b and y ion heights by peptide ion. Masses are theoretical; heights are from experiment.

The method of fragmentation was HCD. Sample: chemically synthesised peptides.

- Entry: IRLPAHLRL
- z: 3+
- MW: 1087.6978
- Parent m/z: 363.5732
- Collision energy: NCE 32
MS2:
132.102 [43] "y1", 192.142 [64] "b3 2+", 240.668 [21] "b4 2+", 269.677 [376] "y4 2+", 270.192 [655] "b2", 288.203 [752] "y2"
344.716 [32] "b6 2+", 353.722 [97] "y6 2+", 383.277 [999] "b3", 401.287 [924] "y3", 480.329 [43] "b4", 488.314 [107] "y8 2+"
538.346 [634] "y4", 551.366 [666] "b5", 609.383 [226] "y5", 688.425 [43] "b6", 706.436 [118] "y6"

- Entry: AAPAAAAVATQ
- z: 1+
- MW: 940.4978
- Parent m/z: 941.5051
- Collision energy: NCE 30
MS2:
147.076 [70] "y1", 240.134 [310] "b3", 248.124 [120] "y2", 311.171 [490] "b4", 319.161 [90] "y3", 382.208 [869] "b5"
453.246 [679] "b6", 524.283 [999] "b7", 623.351 [629] "b8", 694.388 [180] "b9", 795.436 [50] "b10", 799.431 [100] "y9"

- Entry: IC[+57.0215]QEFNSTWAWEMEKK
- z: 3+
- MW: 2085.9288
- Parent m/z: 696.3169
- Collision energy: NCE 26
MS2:
147.113 [50] "y1", 274.122 [500] "b2", 275.208 [110] "y2", 402.181 [60] "b3", 404.250 [10] "y3", 425.710 [40] "y6 2+"
461.229 [60] "y7 2+", 531.223 [60] "b4", 535.291 [80] "y4", 554.268 [90] "y8 2+", 604.792 [30] "y9 2+", 648.308 [50] "y10 2+"
664.333 [110] "y5", 705.330 [110] "y11 2+", 778.864 [250] "y12 2+", 792.334 [30] "b6", 843.385 [400] "y13 2+", 850.413 [230] "y6"
907.414 [999] "y14 2+", 921.450 [280] "y7", 980.414 [30] "b8", 987.430 [629] "y15 2+", 1107.529 [150] "y8", 1208.577 [40] "y9"
1295.609 [40] "y10", 1409.652 [10] "y11"

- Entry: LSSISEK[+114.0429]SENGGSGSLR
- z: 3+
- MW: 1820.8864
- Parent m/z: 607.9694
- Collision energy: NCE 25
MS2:
175.119 [50] "y1", 201.123 [370] "b2", 288.155 [90] "b3", 374.191 [70] "y8 2+", 432.257 [140] "y4", 438.712 [30] "y9 2+"
482.228 [50] "y10 2+", 519.289 [140] "y5", 538.267 [30] "b9 2+", 576.310 [190] "y6", 595.288 [60] "b10 2+", 603.297 [220] "y11 2+"
633.331 [370] "y7", 667.818 [170] "y12 2+", 711.334 [999] "y13 2+", 747.374 [250] "y8", 767.876 [200] "y14 2+", 811.392 [819] "y15 2+"
854.908 [539] "y16 2+", 876.417 [110] "y9", 963.449 [190] "y10", 1205.587 [60] "y11"

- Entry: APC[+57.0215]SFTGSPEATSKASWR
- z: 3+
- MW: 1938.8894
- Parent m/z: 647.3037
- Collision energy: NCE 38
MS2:
169.097 [210] "b2", 175.119 [260] "y1", 324.185 [40] "y5 2+", 329.128 [230] "b3", 361.198 [70] "y2", 367.701 [100] "y6 2+"
416.160 [50] "b4", 418.225 [70] "y7 2+", 448.230 [210] "y3", 453.743 [130] "y8 2+", 518.265 [60] "y9 2+", 519.267 [519] "y4"
563.228 [20] "b5", 566.791 [719] "y10 2+", 610.307 [140] "y11 2+", 638.818 [130] "y12 2+", 647.362 [430] "y5", 689.341 [140] "y13 2+"
721.297 [30] "b7", 734.394 [549] "y6", 762.876 [60] "y14 2+", 806.392 [70] "y15 2+", 808.329 [40] "b8", 835.442 [599] "y7"
886.407 [40] "y16 2+", 906.479 [609] "y8", 1035.522 [290] "y9", 1132.575 [999] "y10", 1219.607 [110] "y11", 1276.628 [290] "y12"
1377.676 [160] "y13", 1524.744 [20] "y14"

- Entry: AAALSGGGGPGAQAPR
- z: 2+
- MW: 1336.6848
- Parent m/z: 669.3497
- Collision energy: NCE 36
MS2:
143.081 [250] "b2", 175.119 [30] "y1", 214.119 [539] "b3", 272.172 [150] "y2", 327.203 [30] "b4", 343.209 [100] "y3"
377.204 [20] "y8 2+", 414.235 [20] "b5", 471.267 [70] "y4", 542.305 [30] "y5", 599.326 [40] "y6", 696.379 [240] "y7"
753.400 [140] "y8", 810.422 [160] "y9", 867.443 [270] "y10", 924.465 [679] "y11", 1011.497 [999] "y12", 1124.581 [70] "y13"
1195.618 [20] "y14"

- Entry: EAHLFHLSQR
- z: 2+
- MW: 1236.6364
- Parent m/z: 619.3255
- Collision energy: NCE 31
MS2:
175.119 [160] "y1", 303.178 [20] "y2", 320.680 [20] "y5 2+", 338.146 [579] "b3", 390.210 [160] "y3", 450.756 [50] "y7 2+"
451.230 [170] "b4", 503.294 [200] "y4", 519.286 [629] "y8 2+", 554.804 [150] "y9 2+", 598.298 [80] "b5", 640.353 [539] "y5"
735.357 [70] "b6", 787.421 [999] "y6", 848.441 [40] "b7", 900.505 [589] "y7", 1037.564 [20] "y8", 1063.532 [10] "b9"

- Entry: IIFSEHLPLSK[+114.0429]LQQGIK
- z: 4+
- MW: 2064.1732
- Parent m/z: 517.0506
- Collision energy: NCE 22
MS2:
147.113 [20] "y1", 227.175 [140] "b2", 317.218 [10] "y3", 420.734 [20] "b7 2+", 445.277 [20] "y4", 464.782 [10] "y7 2+"
508.298 [30] "y8 2+", 564.653 [40] "y14 3+", 573.336 [40] "y5", 613.367 [120] "y10 2+", 613.676 [999] "y15 3+", 651.370 [180] "y16 3+"
669.909 [20] "y11 2+", 686.420 [40] "y6", 727.377 [20] "b6", 846.476 [30] "y14 2+"

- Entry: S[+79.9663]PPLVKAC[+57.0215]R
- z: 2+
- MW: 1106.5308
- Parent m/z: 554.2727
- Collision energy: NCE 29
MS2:
175.119 [30] "y1", 335.150 [20] "y2", 373.721 [10] "y6 2+", 406.187 [70] "y3", 422.247 [240] "y7 2+", 470.773 [999] "y8 2+"
534.282 [170] "y4", 633.350 [170] "y5", 746.434 [300] "y6", 843.487 [280] "y7"

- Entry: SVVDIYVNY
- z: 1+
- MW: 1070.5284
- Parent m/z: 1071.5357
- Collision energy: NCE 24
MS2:
187.108 [30] "b2", 286.176 [30] "b3", 296.124 [160] "y2", 395.193 [50] "y3", 401.203 [330] "b4", 514.287 [659] "b5"
558.256 [360] "y4", 671.340 [70] "y5", 677.350 [999] "b6", 776.419 [929] "b7", 786.367 [60] "y6", 885.435 [60] "y7"
890.462 [250] "b8"

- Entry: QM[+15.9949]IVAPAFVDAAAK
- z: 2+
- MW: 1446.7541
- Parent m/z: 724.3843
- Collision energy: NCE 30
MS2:
147.113 [130] "y1", 218.150 [130] "y2", 276.101 [350] "b2", 289.187 [50] "y3", 360.224 [160] "y4", 389.185 [140] "b3"
445.243 [160] "y9 2+", 475.251 [100] "y5", 480.761 [50] "y10 2+", 488.254 [60] "b4", 559.291 [40] "b5", 574.320 [60] "y6"
721.388 [90] "y7", 727.381 [10] "b7", 792.425 [70] "y8", 874.449 [20] "b8", 889.478 [999] "y9", 960.515 [569] "y10"
1059.583 [280] "y11", 1172.667 [230] "y12"

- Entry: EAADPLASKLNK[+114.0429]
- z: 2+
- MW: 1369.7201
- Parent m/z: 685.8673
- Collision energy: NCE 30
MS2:
201.087 [210] "b2", 261.156 [190] "y1", 272.124 [70] "b3", 375.199 [140] "y2", 387.151 [170] "b4", 444.269 [10] "y7 2+"
484.204 [30] "b5", 488.283 [80] "y3", 492.795 [579] "y8 2+", 550.309 [50] "y9 2+", 585.828 [20] "y10 2+", 597.288 [40] "b6"
616.378 [100] "y4", 668.325 [70] "b7", 703.410 [360] "y5", 755.357 [20] "b8", 774.447 [549] "y6", 883.452 [10] "b9"
887.531 [180] "y7", 984.584 [999] "y8", 996.536 [30] "b10", 1099.611 [120] "y9", 1110.579 [40] "b11", 1170.648 [50] "y10"